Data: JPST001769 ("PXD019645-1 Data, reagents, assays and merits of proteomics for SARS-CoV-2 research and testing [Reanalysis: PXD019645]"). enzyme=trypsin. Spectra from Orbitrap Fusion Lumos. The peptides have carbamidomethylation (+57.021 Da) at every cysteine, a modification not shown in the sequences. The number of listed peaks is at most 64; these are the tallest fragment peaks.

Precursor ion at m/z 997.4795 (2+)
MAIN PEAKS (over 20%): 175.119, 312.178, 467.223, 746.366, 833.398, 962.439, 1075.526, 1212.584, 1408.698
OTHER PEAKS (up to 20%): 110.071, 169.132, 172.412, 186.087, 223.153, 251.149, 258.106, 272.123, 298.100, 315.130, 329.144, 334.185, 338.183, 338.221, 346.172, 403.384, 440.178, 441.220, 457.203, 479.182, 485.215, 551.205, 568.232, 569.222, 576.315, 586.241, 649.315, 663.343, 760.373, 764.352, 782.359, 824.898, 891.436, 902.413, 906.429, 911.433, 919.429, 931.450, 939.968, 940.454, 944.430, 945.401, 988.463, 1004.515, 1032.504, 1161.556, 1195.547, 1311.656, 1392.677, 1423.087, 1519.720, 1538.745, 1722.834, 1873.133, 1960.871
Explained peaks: 175.12 = y1 +R, 312.18 = y2 +H, 441.22 = y3 +E, 649.32 = y5 +AH, 746.37 = y6 +P, 833.40 = y7 +S, 962.44 = y8 +E, 1075.53 = y9 +L, 1212.58 = y10 +H, 1311.66 = y11 +V, 1408.70 = y12 +P, 1722.83 = y15 +GQE, 939.97 = y17^2 +GV, 272.12 = b3 +DGV, 329.14 = b4 +G, 457.20 = b5 +Q, 586.24 = b6 +E, 782.36 = b8 +PV, 919.43 = b9 +H, 1032.50 = b10 +L, 1161.56 = b11 +E, 944.43 = y8-H2O, 945.40 = y8-NH3, 1195.55 = y10-NH3, 1519.72 = y13-H2O, 760.37 = y13-H2O^2, 824.90 = y14-NH3^2, 931.45 = y17-NH3^2, 440.18 = b5-NH3, 568.23 = b6-H2O, 569.22 = b6-NH3, 764.35 = b8-H2O, 1004.52 = a10, 988.46 = prec-H2O^2, 186.09 = int(GQ), 223.15 = int(HL-CO), 251.15 = int(HL), 258.11 = int(QE), 315.13 = int(GQE), 334.19 = int(PVH), 467.22 = int(HLES), 576.32 = int(PVHLE), 663.34 = int(PVHLES), 110.07 = imm(H)
Interpretation: DGVGQEPVHLESPAHEHR
Reliability: 0.99
Mods: none
Molecular formula: C84H128N28O29
Cleavages seen: 15 of 17